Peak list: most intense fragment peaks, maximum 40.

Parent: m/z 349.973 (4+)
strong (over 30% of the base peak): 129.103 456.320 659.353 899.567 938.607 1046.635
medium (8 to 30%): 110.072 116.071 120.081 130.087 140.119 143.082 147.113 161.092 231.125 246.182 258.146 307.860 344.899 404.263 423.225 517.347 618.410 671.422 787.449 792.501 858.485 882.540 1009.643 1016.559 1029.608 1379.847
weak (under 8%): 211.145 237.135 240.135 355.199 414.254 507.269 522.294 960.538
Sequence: KMKAPEKKPLVK - highly likely, 90%
Mods: none
Molecular formula: C64H117N17O15S
Backbone bonds with an ion: 5 of 11
Neutral mass: 1395.863 Da
Peak assignments:
y1 147.113
y2 246.182
y4 456.320
y8 938.607
y9 1009.643
b3 3+ 130.087
y1-H2O 129.103
Probable co-eluting peptide: STAKHVFEK [z=3] - y3 423.225, y4 522.294, y5 659.353, y6 787.449, y7 858.485

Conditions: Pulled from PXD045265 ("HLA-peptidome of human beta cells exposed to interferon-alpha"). Source species: Homo sapiens. Conditions of this sample: strain: ECN90 beta-cell line; material: pancreatic beta cells; treatment: interferon-alpha; fraction: even HPLC fractions pool. Digestion: none; peptides measured without protease treatment. Data acquired on Q Exactive HF.